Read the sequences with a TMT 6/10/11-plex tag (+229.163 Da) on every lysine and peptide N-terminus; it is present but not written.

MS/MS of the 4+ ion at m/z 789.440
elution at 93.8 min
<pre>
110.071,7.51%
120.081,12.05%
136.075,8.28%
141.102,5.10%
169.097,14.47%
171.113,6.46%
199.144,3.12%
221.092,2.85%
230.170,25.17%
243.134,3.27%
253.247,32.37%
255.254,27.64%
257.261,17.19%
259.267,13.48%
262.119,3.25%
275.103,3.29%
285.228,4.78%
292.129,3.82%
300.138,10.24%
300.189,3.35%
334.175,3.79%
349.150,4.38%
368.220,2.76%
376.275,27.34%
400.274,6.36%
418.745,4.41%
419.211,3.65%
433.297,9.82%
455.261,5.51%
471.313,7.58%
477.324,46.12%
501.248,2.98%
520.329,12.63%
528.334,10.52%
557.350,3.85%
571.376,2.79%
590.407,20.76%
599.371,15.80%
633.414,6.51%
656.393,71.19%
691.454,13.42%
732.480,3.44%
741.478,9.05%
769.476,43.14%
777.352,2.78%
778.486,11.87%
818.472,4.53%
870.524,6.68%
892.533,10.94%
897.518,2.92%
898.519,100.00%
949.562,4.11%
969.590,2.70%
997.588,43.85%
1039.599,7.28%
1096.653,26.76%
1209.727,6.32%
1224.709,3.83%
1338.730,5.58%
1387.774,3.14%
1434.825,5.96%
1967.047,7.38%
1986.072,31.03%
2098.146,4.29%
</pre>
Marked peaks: y1 (376.275), y2 (477.324), y3 (590.407), y4 (691.454), y5 (778.486), y6 (892.533), y7 (1039.599), y10 (1338.730), b2 (400.274), b3 (471.313), b4 (528.334), b5 (599.371), b6 (656.393), b7 (769.476), b8 (898.519), b9 (997.588), b10 (1096.653), b11 (1224.709), b12 (1387.774), a5 (571.376), a7 (741.478), a8 (870.524), a9 (969.590), internal-PA-CO (141.102), internal-PA (169.097), internal-GL (171.113), internal-VV (199.144), internal-YG (221.092), internal-LE (243.134), internal-FN (262.119), internal-QY (292.129), internal-PAM (300.138), internal-YGL (334.175), internal-QYG (349.150), Imm-F (120.081), Imm-Y (136.075), whole tag (230.170)
Sequence: GLAGAGLEVVQYGLASTPAMFNSTLTK
Estimated confidence: 99%
Alternatives: none
Modified residues: only the fixed ones | Formula: C136[13C]8H234N32[15N]2O42S | Monoisotopic mass: 3153.7150 Da | Matched intensity: 72% | Bond coverage: 19 of 26 | Source protein: phosphoglucomutase (alpha-D-glucose-1,6-bisphosphate-dependent) (KIW84_064953, A0A9D5A9R0) | Residues: 167-193 | Protein's organism: Pisum sativum | Residues the ladder does not order: G1-L2, G13-T17, P18-M20

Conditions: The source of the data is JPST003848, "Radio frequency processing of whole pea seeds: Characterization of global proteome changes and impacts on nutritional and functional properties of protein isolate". The sample derives from Lathyrus oleraceus subsp. oleraceus. The sample: material: seed protein isolate. The peptides come from proteins digested with trypsin. What were the spectra measured on? Q Exactive.